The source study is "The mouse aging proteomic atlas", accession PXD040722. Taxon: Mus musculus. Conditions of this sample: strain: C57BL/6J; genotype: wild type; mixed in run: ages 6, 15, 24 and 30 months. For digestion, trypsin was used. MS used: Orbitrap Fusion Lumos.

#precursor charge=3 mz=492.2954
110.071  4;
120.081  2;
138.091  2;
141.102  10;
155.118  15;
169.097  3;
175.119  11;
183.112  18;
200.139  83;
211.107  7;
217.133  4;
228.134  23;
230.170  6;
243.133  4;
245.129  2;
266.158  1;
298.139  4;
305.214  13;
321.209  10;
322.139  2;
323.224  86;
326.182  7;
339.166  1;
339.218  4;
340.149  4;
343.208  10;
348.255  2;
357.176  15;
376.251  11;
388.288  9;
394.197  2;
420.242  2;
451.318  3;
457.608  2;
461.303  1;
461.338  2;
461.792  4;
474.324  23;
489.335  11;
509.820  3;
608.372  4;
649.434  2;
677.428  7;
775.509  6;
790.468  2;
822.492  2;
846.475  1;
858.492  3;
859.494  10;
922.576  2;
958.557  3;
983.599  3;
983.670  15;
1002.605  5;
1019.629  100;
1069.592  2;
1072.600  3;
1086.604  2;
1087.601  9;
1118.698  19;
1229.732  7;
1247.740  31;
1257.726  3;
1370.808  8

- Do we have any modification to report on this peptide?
  Reportable modification: yes; a TMTpro tag on K7.

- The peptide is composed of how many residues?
  The peptide has 10 residues.

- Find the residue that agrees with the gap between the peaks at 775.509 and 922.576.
  Subtraction gives 147.067, which matches the residue mass of phenylalanine (F) (147.068).

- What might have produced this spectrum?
  1. NIEVPFK[+304.2071]PAR (0.99)

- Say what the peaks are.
  1019.629: y6 | 200.139: a2 | 1247.740: y8 | 228.134: b2 | 1118.698: y7 | 357.176: b3 | 305.214: tag ion | 175.119: y1 | 343.208: y3 | 141.102: int. PA-CO | 211.107: b2-NH3 | 326.182: y3-NH3 | 677.428: int. PFK[+304.2071] | 775.509: y4 | 1002.605: y6-NH3 | 461.792: y5++ | 340.149: b3-NH3 | 217.133: int. PF-CO | 243.133: int. IE | 169.097: int. PA | 245.129: int. PF | 922.576: y5 | 120.081: imm F | 339.166: b3-H2O

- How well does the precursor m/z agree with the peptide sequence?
  Referenced to the computed m/z of 492.2949, the error is +1.0 ppm.

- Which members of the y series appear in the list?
  y1, y3, y4, y5, y6, y7 and y8.

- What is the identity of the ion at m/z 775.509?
  Ion: y4. m/z: 775.509. Corresponds to the last 4 residues (KPAR), charge 1+.

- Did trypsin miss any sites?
  No missed sites.